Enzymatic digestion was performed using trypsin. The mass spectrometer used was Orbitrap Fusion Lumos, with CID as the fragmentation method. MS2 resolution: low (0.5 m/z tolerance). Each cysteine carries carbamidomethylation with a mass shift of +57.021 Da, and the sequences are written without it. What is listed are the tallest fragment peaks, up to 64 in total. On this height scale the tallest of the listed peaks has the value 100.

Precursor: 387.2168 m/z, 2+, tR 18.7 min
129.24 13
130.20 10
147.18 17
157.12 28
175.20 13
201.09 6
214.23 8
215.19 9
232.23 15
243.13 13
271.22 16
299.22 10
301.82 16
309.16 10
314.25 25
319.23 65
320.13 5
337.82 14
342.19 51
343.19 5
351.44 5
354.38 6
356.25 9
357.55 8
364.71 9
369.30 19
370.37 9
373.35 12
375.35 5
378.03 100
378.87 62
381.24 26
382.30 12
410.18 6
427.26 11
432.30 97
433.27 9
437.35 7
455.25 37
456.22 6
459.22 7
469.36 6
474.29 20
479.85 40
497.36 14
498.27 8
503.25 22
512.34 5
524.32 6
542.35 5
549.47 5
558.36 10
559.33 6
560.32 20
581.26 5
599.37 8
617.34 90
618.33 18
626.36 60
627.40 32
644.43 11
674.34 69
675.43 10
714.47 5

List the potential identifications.
- VGGGALSGR [99%]

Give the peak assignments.
157.12 is b2 | 175.20 is y1 | 232.23 is y2 | 243.13 is a4 or y5-H2O(2+) | 271.22 is b4 | 309.16 is y7(2+) | 319.23 is y3 | 337.82 is y8(2+) | 342.19 is b5 | 378.03 is precursor-H2O(2+) | 427.26 is a6 | 432.30 is y4 | 433.27 is y4 M+1 | 437.35 is b6-H2O | 455.25 is b6 | 456.22 is b6 M+1 | 503.25 is y5 | 524.32 is b7-H2O | 560.32 is y6 | 581.26 is b8-H2O | 599.37 is b8 | 617.34 is y7 | 618.33 is y7 M+1 | 674.34 is y8 | 675.43 is y8 M+1